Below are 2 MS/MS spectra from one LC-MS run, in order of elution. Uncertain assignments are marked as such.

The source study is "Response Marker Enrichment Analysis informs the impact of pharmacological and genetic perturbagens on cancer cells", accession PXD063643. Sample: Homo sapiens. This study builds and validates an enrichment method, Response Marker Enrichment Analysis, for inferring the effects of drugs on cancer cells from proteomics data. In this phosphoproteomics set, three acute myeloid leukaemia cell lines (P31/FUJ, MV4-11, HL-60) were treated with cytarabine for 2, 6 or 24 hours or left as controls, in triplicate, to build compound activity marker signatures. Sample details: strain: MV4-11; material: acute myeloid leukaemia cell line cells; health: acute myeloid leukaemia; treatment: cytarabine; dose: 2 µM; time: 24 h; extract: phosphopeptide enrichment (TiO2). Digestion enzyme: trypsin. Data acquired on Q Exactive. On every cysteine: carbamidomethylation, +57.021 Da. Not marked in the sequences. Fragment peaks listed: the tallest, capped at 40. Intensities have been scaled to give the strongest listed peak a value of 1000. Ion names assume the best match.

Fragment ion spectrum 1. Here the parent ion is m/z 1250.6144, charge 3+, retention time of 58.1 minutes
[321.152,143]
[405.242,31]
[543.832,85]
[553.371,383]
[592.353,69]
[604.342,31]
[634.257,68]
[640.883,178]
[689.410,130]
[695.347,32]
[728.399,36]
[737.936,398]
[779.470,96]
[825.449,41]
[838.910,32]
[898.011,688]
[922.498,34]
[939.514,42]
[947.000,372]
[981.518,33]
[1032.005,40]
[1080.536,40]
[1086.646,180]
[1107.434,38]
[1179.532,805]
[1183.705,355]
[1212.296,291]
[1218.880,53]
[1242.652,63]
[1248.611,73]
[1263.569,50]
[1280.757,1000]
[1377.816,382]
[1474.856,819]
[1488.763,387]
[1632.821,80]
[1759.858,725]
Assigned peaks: 553.371 y5; 779.470 y7 +PE; 1086.646 y10 +PPL; 543.832 y10 2+; 1183.705 y11 +P; 592.353 y11 2+; 1280.757 y12 +P; 640.883 y12 2+; 1377.816 y13 +P; 689.410 y13 2+; 1474.856 y14 +P; 737.936 y14 2+; 947.000 y18 2+; 604.342 b5; 695.347 b13 2+; 1488.763 b14 +V; 838.910 b16 2+ +ST; 898.011 y18-H3PO4 2+; 1759.858 b17-H3PO4
Peptide matches:
  KPSKYPLCSADAAVSTT[Phospho]PPGS[Phospho]PPPPPPLPEPPVLK [0.50]
  KPSKYPLCSADAAVS[Phospho]TTPPGS[Phospho]PPPPPPLPEPPVLK [0.25]
  KPSKYPLCSADAAVST[Phospho]TPPGS[Phospho]PPPPPPLPEPPVLK [0.10]
  other [0.15]
Same sequence; the site is what is uncertain.
Source protein: Death-inducer obliterator 1 (DIDO1, Q9BTC0); Taxon: Homo sapiens

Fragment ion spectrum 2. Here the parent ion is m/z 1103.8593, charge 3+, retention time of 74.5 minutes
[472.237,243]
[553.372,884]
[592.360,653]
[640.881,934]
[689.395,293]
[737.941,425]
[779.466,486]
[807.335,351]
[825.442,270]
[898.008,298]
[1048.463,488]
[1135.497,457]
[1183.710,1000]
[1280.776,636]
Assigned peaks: 553.372 y5; 779.466 y7 +PE; 1183.710 y11; 592.360 y11 2+; 1280.776 y12 +P; 640.881 y12 2+; 737.941 y14 2+ +PP; 807.335 b7; 1048.463 b10 +AAV; 1135.497 b11 +S; 898.008 y18-H3PO4 2+
Peptide matches:
  YPLCSADAAVSTT[Phospho]PPGS[Phospho]PPPPPPLPEPPVLK [0.55]
  YPLCSADAAVS[Phospho]TTPPGS[Phospho]PPPPPPLPEPPVLK [0.15]
  YPLCSADAAVST[Phospho]TPPGS[Phospho]PPPPPPLPEPPVLK [0.15]
  other [0.15]
Same sequence; the site is what is uncertain.
Source protein: Death-inducer obliterator 1 (DIDO1, Q9BTC0); Taxon: Homo sapiens